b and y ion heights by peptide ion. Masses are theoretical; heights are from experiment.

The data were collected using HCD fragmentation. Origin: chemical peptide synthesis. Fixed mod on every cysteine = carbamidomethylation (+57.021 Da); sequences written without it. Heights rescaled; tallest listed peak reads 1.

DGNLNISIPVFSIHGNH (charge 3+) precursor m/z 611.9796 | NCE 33
156.077 -> 0.210 y1
173.056 -> 0.110 b2
232.604 -> 0.020 y4(2+)
270.120 -> 0.020 y2
287.099 -> 0.500 b3
327.141 -> 0.100 y3
332.662 -> 0.020 y6(2+)
400.183 -> 0.090 b4
406.196 -> 0.070 y7(2+)
455.730 -> 0.030 y8(2+)
464.200 -> 0.210 y4
504.257 -> 1.000 y9(2+)
514.226 -> 0.050 b5
560.799 -> 0.080 y10(2+)
577.284 -> 0.050 y5
604.315 -> 0.030 y11(2+)
627.310 -> 0.040 b6
660.857 -> 0.020 y12(2+)
664.316 -> 0.120 y6
811.385 -> 0.210 y7
910.453 -> 0.050 y8
1007.506 -> 0.480 y9
1120.590 -> 0.020 y10
1207.622 -> 0.040 y11

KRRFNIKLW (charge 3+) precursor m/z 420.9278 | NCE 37
205.097 -> 0.340 y1
318.181 -> 0.040 y2
351.712 -> 0.170 b5(2+)
408.254 -> 0.070 b6(2+)
441.304 -> 0.040 b3
472.301 -> 1.000 b7(2+)
528.843 -> 0.060 b8(2+)
588.373 -> 0.040 b4
815.500 -> 0.070 b6
943.595 -> 0.030 b7

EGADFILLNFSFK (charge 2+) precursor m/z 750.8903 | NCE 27
147.113 -> 0.080 y1
187.071 -> 0.080 b2
258.108 -> 0.050 b3
294.181 -> 0.090 y2
373.135 -> 0.100 b4
381.213 -> 0.070 y3
520.204 -> 0.160 b5
528.282 -> 0.120 y4
633.288 -> 0.090 b6
642.325 -> 0.300 y5
746.372 -> 0.050 b7
755.409 -> 0.510 y6
868.493 -> 1.000 y7
981.577 -> 0.470 y8
1128.645 -> 0.220 y9
1243.672 -> 0.150 y10
1314.709 -> 0.020 y11
1371.731 -> 0.020 y12

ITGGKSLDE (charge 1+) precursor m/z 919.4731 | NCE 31
215.139 -> 0.100 b2
329.182 -> 0.260 b4
457.277 -> 0.790 b5
544.309 -> 1.000 b6
591.298 -> 0.280 y5
648.320 -> 0.270 y6
657.393 -> 0.650 b7
705.341 -> 0.660 y7
772.420 -> 0.820 b8
806.389 -> 0.370 y8

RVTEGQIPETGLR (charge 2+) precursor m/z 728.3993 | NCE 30
175.119 -> 0.674 y1
256.177 -> 0.045 b2
288.203 -> 0.045 y2
345.224 -> 0.056 y3
446.272 -> 1.000 y4
486.267 -> 0.427 b4
543.289 -> 0.045 b5
671.347 -> 0.180 b6
672.367 -> 0.427 y6
784.431 -> 0.686 b7
913.510 -> 0.045 y8
970.532 -> 0.461 y9
1010.527 -> 0.652 b9
1099.574 -> 0.079 y10
1111.574 -> 0.101 b10
1168.596 -> 0.112 b11
1200.622 -> 0.202 y11
1281.680 -> 0.180 b12
1299.690 -> 0.259 y12

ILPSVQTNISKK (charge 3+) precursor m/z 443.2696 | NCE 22
227.175 -> 0.100 b2
502.790 -> 0.020 y9(2+)
551.317 -> 1.000 y10(2+)
607.859 -> 0.040 y11(2+)